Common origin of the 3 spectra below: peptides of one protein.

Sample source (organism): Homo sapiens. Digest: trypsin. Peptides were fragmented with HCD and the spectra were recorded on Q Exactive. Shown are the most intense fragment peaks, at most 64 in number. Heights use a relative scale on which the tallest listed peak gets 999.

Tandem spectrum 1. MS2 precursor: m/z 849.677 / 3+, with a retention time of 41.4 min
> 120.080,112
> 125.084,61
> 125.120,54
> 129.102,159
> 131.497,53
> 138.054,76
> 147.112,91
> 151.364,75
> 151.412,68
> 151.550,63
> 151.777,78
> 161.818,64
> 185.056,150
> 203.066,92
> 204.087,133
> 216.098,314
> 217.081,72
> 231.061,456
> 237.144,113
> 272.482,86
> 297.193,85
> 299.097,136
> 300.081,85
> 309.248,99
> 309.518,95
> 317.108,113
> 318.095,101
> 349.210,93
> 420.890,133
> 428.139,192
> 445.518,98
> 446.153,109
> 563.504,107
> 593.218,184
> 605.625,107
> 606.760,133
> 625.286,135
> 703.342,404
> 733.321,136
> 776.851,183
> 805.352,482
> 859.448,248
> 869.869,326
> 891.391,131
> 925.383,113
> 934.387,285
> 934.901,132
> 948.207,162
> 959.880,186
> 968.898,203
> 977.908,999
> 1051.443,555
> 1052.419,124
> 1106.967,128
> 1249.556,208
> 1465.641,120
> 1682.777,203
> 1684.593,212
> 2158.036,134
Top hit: DDSQFSEEGSSEC[+57.0215]TERPPC[+57.0215]TTK - very high
Explained peaks: 147.112 y1 +K; 349.210 y3 +TT; 703.342 y6 +PPC[+57.0215]; 859.448 y7 +R; 1249.556 y10 +C[+57.0215]TE; 625.286 y10++; 1465.641 y12 +SE; 733.321 y12++; 776.851 y13++ +S; 805.352 y14++ +G; 869.869 y15++ +E; 934.387 y16++ +E; 977.908 y17++ +S; 1051.443 y18++ +F; 231.061 b2 +DD; 318.095 b3 +S; 446.153 b4 +Q; 593.218 b5 +F; 129.102 y1-H2O; 925.383 y16-H2O++; 968.898 y17-H2O++; 1106.967 y19-NH3++; 300.081 b3-H2O; 428.139 b4-H2O; 203.066 a2; 216.098 SQ internal; 217.081 SE internal; 120.080 imm(F)

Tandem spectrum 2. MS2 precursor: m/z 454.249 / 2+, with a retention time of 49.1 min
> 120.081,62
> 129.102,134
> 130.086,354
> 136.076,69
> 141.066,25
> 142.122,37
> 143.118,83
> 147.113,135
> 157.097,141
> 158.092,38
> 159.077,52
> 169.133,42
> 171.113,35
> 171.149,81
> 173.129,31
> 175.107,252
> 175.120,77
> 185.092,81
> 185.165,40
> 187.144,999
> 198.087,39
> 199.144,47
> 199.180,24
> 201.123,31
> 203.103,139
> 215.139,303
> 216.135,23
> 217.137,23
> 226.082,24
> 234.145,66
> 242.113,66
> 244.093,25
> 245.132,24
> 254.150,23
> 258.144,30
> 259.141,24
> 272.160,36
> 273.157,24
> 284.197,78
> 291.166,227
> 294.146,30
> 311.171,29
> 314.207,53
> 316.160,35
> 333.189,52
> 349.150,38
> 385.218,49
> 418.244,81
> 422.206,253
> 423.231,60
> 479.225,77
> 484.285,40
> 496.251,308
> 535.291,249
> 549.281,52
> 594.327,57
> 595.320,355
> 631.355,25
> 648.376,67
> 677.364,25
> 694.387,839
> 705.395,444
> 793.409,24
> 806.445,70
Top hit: TTGILMGSK - very high
Explained peaks: 147.113 y1 +K; 234.145 y2 +S; 291.166 y3 +G; 422.206 y4 +M; 535.291 y5 +L; 648.376 y6 +I; 705.395 y7 +G; 806.445 y8 +T; 203.103 b2 +TT; 129.102 y1-H2O; 130.086 y1-NH3; 216.135 y2-H2O; 273.157 y3-H2O; 259.141 y5-H2O++; 185.092 b2-H2O; 242.113 b3-H2O; 175.107 a2; 254.150 TGI-H2O internal; 272.160 TGI internal; 284.197 GIL internal
Probable co-eluting peptide: TIVVYGTR (2+), giving 175.120 y1; 215.139 b2; 314.207 b3; 333.189 y3; 496.251 y4; 595.320 y5; 694.387 y6

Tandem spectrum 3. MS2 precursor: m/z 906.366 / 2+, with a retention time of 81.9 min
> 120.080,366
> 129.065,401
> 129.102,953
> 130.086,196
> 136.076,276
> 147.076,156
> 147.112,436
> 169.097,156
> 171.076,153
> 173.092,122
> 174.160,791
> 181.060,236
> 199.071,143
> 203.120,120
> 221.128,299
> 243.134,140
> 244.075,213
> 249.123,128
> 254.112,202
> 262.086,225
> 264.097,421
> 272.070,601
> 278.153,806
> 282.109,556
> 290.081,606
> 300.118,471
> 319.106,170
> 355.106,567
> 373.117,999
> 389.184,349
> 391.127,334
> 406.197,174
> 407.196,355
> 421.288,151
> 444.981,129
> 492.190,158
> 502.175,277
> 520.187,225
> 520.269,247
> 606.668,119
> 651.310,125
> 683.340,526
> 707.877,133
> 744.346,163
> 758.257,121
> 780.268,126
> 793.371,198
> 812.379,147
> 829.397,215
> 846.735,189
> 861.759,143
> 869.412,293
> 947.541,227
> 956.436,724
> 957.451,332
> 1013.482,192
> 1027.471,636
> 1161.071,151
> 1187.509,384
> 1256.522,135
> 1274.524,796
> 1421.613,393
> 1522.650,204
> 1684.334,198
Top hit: EC[+57.0215]TFSC[+57.0215]ASGEYLEMK - very high
Explained peaks: 147.112 y1 +K; 278.153 y2 +M; 407.196 y3 +E; 683.340 y5 +YL; 812.379 y6 +E; 869.412 y7 +G; 956.436 y8 +S; 1027.471 y9 +A; 1187.509 y10 +C[+57.0215]; 1274.524 y11 +S; 1421.613 y12 +F; 1522.650 y13 +T; 290.081 b2 +EC[+57.0215]; 391.127 b3 +T; 129.102 y1-H2O; 130.086 y1-NH3; 389.184 y3-H2O; 1256.522 y11-H2O; 272.070 b2-H2O; 373.117 b3-H2O; 520.187 b4-H2O; 262.086 a2; 221.128 TF-CO internal; 243.134 LE internal; 249.123 TF internal; 319.106 SC[+57.0215]A internal; 406.197 EYL internal; 120.080 imm(F); 136.076 imm(Y)

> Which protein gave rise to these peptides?
Endosome/lysosome-associated apoptosis and autophagy regulator family member 2 (ELAPOR2, A8MWY0).

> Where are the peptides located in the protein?
ECTFSCASGEYLEMK (102-116), TTGILMGSK (261-269), DDSQFSEEGSSECTERPPCTTK (328-349).

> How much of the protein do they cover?
Residue count: 46 covered of 1029 total (4%).